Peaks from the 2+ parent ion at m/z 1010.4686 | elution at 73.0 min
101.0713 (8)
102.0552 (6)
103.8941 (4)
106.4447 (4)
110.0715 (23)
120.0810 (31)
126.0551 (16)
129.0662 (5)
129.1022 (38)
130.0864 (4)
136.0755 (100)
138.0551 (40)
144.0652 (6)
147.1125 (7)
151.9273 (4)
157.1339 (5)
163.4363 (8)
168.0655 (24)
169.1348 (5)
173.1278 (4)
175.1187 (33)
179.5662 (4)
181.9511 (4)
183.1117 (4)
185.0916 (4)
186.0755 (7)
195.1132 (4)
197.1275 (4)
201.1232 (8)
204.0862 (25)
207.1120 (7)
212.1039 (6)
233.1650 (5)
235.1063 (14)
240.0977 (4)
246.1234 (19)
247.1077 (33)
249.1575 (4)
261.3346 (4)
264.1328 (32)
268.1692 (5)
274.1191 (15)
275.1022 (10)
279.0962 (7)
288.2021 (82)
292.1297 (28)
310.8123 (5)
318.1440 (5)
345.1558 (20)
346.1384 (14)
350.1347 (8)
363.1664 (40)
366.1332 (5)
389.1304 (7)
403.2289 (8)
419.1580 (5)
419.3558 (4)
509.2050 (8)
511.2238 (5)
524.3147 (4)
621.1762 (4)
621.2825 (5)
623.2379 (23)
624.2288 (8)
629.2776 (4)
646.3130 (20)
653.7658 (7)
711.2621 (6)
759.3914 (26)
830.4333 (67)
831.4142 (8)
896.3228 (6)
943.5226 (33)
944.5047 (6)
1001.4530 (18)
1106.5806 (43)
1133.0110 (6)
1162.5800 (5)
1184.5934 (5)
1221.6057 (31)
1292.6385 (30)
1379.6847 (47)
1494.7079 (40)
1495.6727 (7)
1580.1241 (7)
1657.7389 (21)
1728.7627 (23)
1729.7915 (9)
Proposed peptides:
1) QYAYDSADYIALNEDLR (prob. 99%)
Modified residues: none
Formula: C89H130N22O32
Calculated monoisotopic mass: 2018.9222 Da
Precursor error: +0.2 ppm
Measured neutral mass: 2018.923 Da
Labelled peaks: 101.07 = a1, 102.06 = E immonium, 136.08 = Y immonium, 175.12 = y1, 207.11 = internal YA-CO, 235.11 = internal YA, 264.13 = a2, 274.12 = b2-H2O, 275.10 = b2-NH3, 279.10 = internal YD, 288.20 = y2, 292.13 = b2, 345.16 = b3-H2O, 346.14 = b3-NH3, 350.13 = internal AYD, 363.17 = b3, 389.13 = internal DSAD, 403.23 = y3, 509.21 = b4-NH3, 623.24 = b5-H2O, 624.23 = b5-NH3, 629.28 = y5-NH3, 646.31 = y5, 711.26 = b6-NH3, 759.39 = y6, 830.43 = y7, 943.52 = y8, 1001.45 = precursor-H2O++, 1106.58 = y9, 1221.61 = y10, 1292.64 = y11, 1379.68 = y12, 1494.71 = y13, 1657.74 = y14

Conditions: Material from Sus scrofa domesticus was analysed. Experimental condition: strain: primary endometrial cells; material: extracellular vesicles from cell culture medium; medium: DMEM without fetal bovine serum. Protease for the digest: trypsin. MS/MS acquired on Q Exactive.